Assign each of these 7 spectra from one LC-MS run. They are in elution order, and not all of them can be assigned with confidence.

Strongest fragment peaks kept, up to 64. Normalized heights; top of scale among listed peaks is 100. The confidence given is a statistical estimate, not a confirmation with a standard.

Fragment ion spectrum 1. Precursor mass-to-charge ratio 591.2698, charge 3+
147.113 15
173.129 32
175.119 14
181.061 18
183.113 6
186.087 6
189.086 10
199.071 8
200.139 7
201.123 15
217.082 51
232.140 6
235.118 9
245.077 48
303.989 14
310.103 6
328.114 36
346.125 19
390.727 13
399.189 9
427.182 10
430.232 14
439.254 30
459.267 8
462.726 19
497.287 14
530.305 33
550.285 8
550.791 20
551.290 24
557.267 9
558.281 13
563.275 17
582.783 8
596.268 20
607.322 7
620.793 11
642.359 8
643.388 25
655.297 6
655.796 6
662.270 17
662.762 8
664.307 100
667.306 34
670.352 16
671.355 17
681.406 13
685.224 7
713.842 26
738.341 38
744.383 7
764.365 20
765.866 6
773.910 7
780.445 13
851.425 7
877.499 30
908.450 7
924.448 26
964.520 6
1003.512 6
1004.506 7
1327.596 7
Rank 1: no confident match

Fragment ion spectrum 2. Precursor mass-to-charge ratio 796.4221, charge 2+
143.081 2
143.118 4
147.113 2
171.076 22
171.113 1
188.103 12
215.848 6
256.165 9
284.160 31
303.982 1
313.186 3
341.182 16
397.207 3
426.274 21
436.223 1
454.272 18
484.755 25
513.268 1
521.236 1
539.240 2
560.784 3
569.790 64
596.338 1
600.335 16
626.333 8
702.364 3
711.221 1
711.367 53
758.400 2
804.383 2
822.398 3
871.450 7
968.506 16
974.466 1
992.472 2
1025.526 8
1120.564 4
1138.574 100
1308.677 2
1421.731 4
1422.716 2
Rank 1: GIP[+15.9949]GLP[+15.9949]GPP[+15.9949]GTP[+15.9949]GPSVK
Confidence: 0.70
Ions assigned:
143.081 2 P[+15.9949]G-CO internal
143.118 4 a2
147.113 2 y1
171.076 22 P[+15.9949]G internal
171.113 1 b2
188.103 12 unassigned
215.848 6 unassigned
256.165 9 a3
284.160 31 b3
303.982 1 unassigned
313.186 3 a4
341.182 16 b4
397.207 3 P[+15.9949]GLP[+15.9949] internal
426.274 21 unassigned
436.223 1 unassigned
454.272 18 unassigned
484.755 25 y10^2
513.268 1 y11^2
521.236 1 unassigned
539.240 2 unassigned
560.784 3 y12-H2O^2
569.790 64 y12^2
596.338 1 unassigned
600.335 16 y6
626.333 8 y13^2
702.364 3 y15-H2O^2
711.221 1 unassigned
711.367 53 y15^2
758.400 2 y8
804.383 2 unassigned
822.398 3 unassigned
871.450 7 y9
968.506 16 y10
974.466 1 unassigned
992.472 2 unassigned
1025.526 8 y11
1120.564 4 y12-H2O
1138.574 100 y12
1308.677 2 y14
1421.731 4 y15
1422.716 2 unassigned

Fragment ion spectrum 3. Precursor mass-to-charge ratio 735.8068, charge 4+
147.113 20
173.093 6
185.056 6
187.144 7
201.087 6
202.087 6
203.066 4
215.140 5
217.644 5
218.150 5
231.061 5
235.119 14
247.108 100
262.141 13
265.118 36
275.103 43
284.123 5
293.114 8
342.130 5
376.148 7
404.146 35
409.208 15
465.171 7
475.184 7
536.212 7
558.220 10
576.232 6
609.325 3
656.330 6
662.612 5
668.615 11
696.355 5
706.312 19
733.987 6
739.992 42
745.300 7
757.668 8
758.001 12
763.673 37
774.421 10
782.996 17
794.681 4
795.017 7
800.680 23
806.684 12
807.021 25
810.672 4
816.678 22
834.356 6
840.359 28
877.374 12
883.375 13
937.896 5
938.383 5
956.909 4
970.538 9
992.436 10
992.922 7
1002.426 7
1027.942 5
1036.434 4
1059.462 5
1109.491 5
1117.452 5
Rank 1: YEATLEEC[+57.0215]C[+57.0215]AKDDQHAC[+57.0215]YSTVFDK
Confidence: 0.75
Ions assigned:
147.113 20 y1
173.093 6 unassigned
185.056 6 unassigned
187.144 7 unassigned
201.087 6 unassigned
202.087 6 unassigned
203.066 4 unassigned
215.140 5 unassigned
217.644 5 unassigned
218.150 5 unassigned
231.061 5 unassigned
235.119 14 unassigned
247.108 100 unassigned
262.141 13 y2
265.118 36 a2
275.103 43 b2-H2O
284.123 5 unassigned
293.114 8 b2
342.130 5 unassigned
376.148 7 unassigned
404.146 35 unassigned
409.208 15 y3
465.171 7 unassigned
475.184 7 unassigned
536.212 7 unassigned
558.220 10 unassigned
576.232 6 unassigned
609.325 3 y5
656.330 6 unassigned
662.612 5 unassigned
668.615 11 unassigned
696.355 5 y6
706.312 19 unassigned
733.987 6 unassigned
739.992 42 unassigned
745.300 7 y18^3
757.668 8 unassigned
758.001 12 unassigned
763.673 37 unassigned
774.421 10 unassigned
782.996 17 unassigned
794.681 4 unassigned
795.017 7 unassigned
800.680 23 unassigned
806.684 12 unassigned
807.021 25 unassigned
810.672 4 unassigned
816.678 22 unassigned
834.356 6 unassigned
840.359 28 unassigned
877.374 12 unassigned
883.375 13 y22^3
937.896 5 unassigned
938.383 5 unassigned
956.909 4 unassigned
970.538 9 unassigned
992.436 10 unassigned
992.922 7 unassigned
1002.426 7 y8-NH3
1027.942 5 unassigned
1036.434 4 unassigned
1059.462 5 unassigned
1109.491 5 unassigned
1117.452 5 y18^2

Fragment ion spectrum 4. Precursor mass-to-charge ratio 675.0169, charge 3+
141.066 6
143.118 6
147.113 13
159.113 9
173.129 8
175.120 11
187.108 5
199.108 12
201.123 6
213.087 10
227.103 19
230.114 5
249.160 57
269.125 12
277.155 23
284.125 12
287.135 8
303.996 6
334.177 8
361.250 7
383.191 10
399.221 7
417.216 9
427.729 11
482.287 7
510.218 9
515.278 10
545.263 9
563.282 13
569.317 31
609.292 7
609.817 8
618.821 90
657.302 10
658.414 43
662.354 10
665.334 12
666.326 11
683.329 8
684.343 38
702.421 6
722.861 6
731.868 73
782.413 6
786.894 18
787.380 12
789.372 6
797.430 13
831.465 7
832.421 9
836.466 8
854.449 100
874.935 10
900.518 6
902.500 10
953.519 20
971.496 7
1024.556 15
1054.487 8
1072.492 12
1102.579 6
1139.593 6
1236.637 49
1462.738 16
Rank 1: K[+58.0055]SQIFSTASDNQPTVTIK
Confidence: 0.40
Ions assigned:
141.066 6 unassigned
143.118 6 unassigned
147.113 13 y1
159.113 9 a1
173.129 8 unassigned
175.120 11 unassigned
187.108 5 unassigned
199.108 12 unassigned
201.123 6 unassigned
213.087 10 unassigned
227.103 19 unassigned
230.114 5 unassigned
249.160 57 unassigned
269.125 12 unassigned
277.155 23 unassigned
284.125 12 unassigned
287.135 8 unassigned
303.996 6 unassigned
334.177 8 unassigned
361.250 7 y3
383.191 10 unassigned
399.221 7 unassigned
417.216 9 unassigned
427.729 11 unassigned
482.287 7 unassigned
510.218 9 unassigned
515.278 10 b4
545.263 9 unassigned
563.282 13 unassigned
569.317 31 unassigned
609.292 7 unassigned
609.817 8 unassigned
618.821 90 unassigned
657.302 10 unassigned
658.414 43 y6
662.354 10 b5
665.334 12 unassigned
666.326 11 unassigned
683.329 8 b12^2
684.343 38 unassigned
702.421 6 unassigned
722.861 6 unassigned
731.868 73 unassigned
782.413 6 unassigned
786.894 18 unassigned
787.380 12 unassigned
789.372 6 unassigned
797.430 13 unassigned
831.465 7 unassigned
832.421 9 b7-H2O
836.466 8 unassigned
854.449 100 unassigned
874.935 10 unassigned
900.518 6 y8
902.500 10 unassigned
953.519 20 unassigned
971.496 7 unassigned
1024.556 15 unassigned
1054.487 8 unassigned
1072.492 12 unassigned
1102.579 6 y10
1139.593 6 unassigned
1236.637 49 unassigned
1462.738 16 unassigned

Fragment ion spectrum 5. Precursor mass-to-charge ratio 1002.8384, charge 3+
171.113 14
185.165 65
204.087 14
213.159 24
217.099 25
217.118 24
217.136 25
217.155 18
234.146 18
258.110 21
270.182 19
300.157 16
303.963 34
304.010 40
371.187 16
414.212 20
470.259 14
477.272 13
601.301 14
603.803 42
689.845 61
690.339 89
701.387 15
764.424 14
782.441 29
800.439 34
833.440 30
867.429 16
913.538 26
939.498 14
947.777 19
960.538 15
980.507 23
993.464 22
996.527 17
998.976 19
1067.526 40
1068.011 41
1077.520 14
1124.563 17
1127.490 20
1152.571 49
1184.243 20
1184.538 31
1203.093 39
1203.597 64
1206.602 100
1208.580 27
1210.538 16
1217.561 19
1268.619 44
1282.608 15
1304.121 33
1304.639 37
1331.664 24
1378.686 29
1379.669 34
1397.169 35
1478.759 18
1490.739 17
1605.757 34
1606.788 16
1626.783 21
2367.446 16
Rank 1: VLGEAMTGISQNAKN[+0.9840]GNLPEFGEAVATASK with an M+1 precursor
Confidence: 0.85
Mods: deamidation on N15 | Formula: C128H209N35O46S | Calculated mass: 3004.4812 Da | Order not fixed by the main ion series: V1-L2, G8-I9, S10-A13, G16-L18, P19-E20, G22-V25, A26-A28, S29-K30
Ions assigned:
171.113 14 LG internal
185.165 65 a2
204.087 14 unassigned
213.159 24 b2
217.099 25 unassigned
217.118 24 y2-NH3
217.136 25 unassigned
217.155 18 unassigned
234.146 18 y2
258.110 21 GEA internal
270.182 19 b3
300.157 16 LGE internal
303.963 34 unassigned
304.010 40 unassigned
371.187 16 unassigned
414.212 20 unassigned
470.259 14 b5
477.272 13 y5
601.301 14 b6
603.803 42 y12^2
689.845 61 unassigned
690.339 89 unassigned
701.387 15 unassigned
764.424 14 unassigned
782.441 29 unassigned
800.439 34 unassigned
833.440 30 y9
867.429 16 y17^2
913.538 26 unassigned
939.498 14 unassigned
947.777 19 unassigned
960.538 15 unassigned
980.507 23 y10
993.464 22 unassigned
996.527 17 unassigned
998.976 19 unassigned
1067.526 40 y21^2
1068.011 41 unassigned
1077.520 14 unassigned
1124.563 17 unassigned
1127.490 20 unassigned
1152.571 49 y23^2
1184.243 20 unassigned
1184.538 31 b12-NH3
1203.093 39 y24^2
1203.597 64 y24^2+i
1206.602 100 y12
1208.580 27 unassigned
1210.538 16 unassigned
1217.561 19 unassigned
1268.619 44 y25^2
1282.608 15 unassigned
1304.121 33 y26^2
1304.639 37 unassigned
1331.664 24 unassigned
1378.686 29 unassigned
1379.669 34 unassigned
1397.169 35 y28^2
1478.759 18 unassigned
1490.739 17 y15
1605.757 34 y16
1606.788 16 unassigned
1626.783 21 unassigned
2367.446 16 unassigned

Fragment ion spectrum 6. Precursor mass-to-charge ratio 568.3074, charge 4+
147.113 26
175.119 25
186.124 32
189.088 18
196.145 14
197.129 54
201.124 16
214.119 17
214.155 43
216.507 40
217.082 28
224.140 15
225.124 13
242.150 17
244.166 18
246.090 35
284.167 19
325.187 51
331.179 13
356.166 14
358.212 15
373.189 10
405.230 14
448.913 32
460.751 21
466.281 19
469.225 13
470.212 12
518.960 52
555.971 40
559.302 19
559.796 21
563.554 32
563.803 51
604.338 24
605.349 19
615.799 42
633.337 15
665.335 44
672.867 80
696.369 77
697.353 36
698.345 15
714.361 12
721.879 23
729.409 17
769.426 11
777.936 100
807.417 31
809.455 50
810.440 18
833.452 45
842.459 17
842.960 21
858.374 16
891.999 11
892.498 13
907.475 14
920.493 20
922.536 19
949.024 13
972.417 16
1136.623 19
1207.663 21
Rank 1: QLMNVEPIHADVLLETYKR with an M+1 precursor
Confidence: 0.99
Mods: none | Formula: C101H165N27O30S | Calculated mass: 2268.1936 Da | Order not fixed by the main ion series: Q1-L2, D11-V12, Y17-K18
Ions assigned:
147.113 26 unassigned
175.119 25 y1
186.124 32 NV-CO internal
189.088 18 unassigned
196.145 14 unassigned
197.129 54 unassigned
201.124 16 unassigned
214.119 17 NV internal
214.155 43 a2
216.507 40 unassigned
217.082 28 unassigned
224.140 15 b2-H2O
225.124 13 b2-NH3
242.150 17 b2
244.166 18 unassigned
246.090 35 MN internal
284.167 19 y4^2
325.187 51 unassigned
331.179 13 unassigned
356.166 14 b3-NH3
358.212 15 unassigned
373.189 10 b3
405.230 14 y6^2
448.913 32 y11^3
460.751 21 unassigned
466.281 19 y3
469.225 13 b4-H2O
470.212 12 b4-NH3
518.960 52 y13^3
555.971 40 unassigned
559.302 19 unassigned
559.796 21 unassigned
563.554 32 parent-H2O^4
563.803 51 parent-NH3^4
604.338 24 y10^2
605.349 19 unassigned
615.799 42 b11-H2O^2
633.337 15 PIHADV internal
665.335 44 b12-H2O^2
672.867 80 y11^2
696.369 77 y5
697.353 36 unassigned
698.345 15 unassigned
714.361 12 unassigned
721.879 23 b13-H2O^2
729.409 17 y12^2
769.426 11 y13-NH3^2
777.936 100 y13^2
807.417 31 unassigned
809.455 50 y6
810.440 18 unassigned
833.452 45 y14-H2O^2
842.459 17 y14^2
842.960 21 y14^2+i
858.374 16 unassigned
891.999 11 y15^2
892.498 13 y15^2+i
907.475 14 b8-H2O
920.493 20 unassigned
922.536 19 y7
949.024 13 y16^2
972.417 16 unassigned
1136.623 19 y9
1207.663 21 y10

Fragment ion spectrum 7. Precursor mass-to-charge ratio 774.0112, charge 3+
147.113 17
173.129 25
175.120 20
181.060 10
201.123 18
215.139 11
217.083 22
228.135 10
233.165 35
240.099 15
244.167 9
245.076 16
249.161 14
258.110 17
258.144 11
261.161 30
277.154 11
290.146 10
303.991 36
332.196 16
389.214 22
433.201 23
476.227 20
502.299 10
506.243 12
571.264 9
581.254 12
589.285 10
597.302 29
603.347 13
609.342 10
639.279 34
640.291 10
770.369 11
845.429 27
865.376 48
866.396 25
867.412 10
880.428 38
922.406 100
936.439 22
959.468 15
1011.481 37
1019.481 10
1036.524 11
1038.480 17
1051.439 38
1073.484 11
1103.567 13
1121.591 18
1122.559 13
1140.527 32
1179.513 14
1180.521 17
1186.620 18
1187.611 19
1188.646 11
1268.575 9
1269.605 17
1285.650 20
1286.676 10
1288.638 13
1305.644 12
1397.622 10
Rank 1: DEPRVPWMEQEGPEYWDR with an M+1 precursor
Confidence: 0.99
Mods: none | Formula: C103H143N27O33S | Calculated mass: 2318.0062 Da | Order not fixed by the main ion series: D1-E2, P3-V5, P6-W7, P13-Y15
Ions assigned:
147.113 17 unassigned
173.129 25 unassigned
175.120 20 y1
181.060 10 unassigned
201.123 18 unassigned
215.139 11 unassigned
217.083 22 a2
228.135 10 unassigned
233.165 35 unassigned
240.099 15 EQ-H2O internal
244.167 9 unassigned
245.076 16 b2
249.161 14 unassigned
258.110 17 EQ internal
258.144 11 unassigned
261.161 30 unassigned
277.154 11 unassigned
290.146 10 y2
303.991 36 unassigned
332.196 16 unassigned
389.214 22 unassigned
433.201 23 y6^2
476.227 20 y3
502.299 10 unassigned
506.243 12 b8^2
571.264 9 unassigned
581.254 12 y9-H2O^2
589.285 10 unassigned
597.302 29 b5
603.347 13 unassigned
609.342 10 unassigned
639.279 34 unassigned
640.291 10 unassigned
770.369 11 unassigned
845.429 27 unassigned
865.376 48 y6
866.396 25 unassigned
867.412 10 unassigned
880.428 38 b7
922.406 100 y7
936.439 22 unassigned
959.468 15 unassigned
1011.481 37 b8
1019.481 10 unassigned
1036.524 11 unassigned
1038.480 17 unassigned
1051.439 38 y8
1073.484 11 unassigned
1103.567 13 unassigned
1121.591 18 unassigned
1122.559 13 unassigned
1140.527 32 b9
1179.513 14 y9
1180.521 17 y9+i
1186.620 18 unassigned
1187.611 19 unassigned
1188.646 11 unassigned
1268.575 9 b10
1269.605 17 unassigned
1285.650 20 unassigned
1286.676 10 unassigned
1288.638 13 unassigned
1305.644 12 unassigned
1397.622 10 b11

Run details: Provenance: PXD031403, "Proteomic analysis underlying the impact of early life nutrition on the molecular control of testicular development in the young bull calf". Organism: Bos taurus. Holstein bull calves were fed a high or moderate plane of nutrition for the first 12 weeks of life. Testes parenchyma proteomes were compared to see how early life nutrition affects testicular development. Sample conditions: material: testes parenchyma. The proteins had been digested by trypsin. Spectra were recorded on Q Exactive using HCD fragmentation.